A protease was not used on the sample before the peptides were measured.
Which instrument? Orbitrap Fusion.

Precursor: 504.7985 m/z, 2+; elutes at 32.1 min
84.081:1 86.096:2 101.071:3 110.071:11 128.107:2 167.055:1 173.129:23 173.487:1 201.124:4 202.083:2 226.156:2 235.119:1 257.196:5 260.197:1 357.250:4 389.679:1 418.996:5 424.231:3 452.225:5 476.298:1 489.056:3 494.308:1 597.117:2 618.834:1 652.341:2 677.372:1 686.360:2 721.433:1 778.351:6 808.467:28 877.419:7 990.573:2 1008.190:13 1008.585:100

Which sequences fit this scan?
1) TVSNIHPKL, probability 0.99

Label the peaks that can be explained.
84.081,imm. K-NH3
86.096,imm. L/I
110.071,imm. H
173.129,a2
201.124,b2
260.197,y2
357.250,y3
452.225,internal-SNIH
476.298,y4-H2O
494.308,y4
652.341,b6
721.433,y6
808.467,y7
1008.585,parent

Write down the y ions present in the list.
y2, y3, y4, y6 and y7.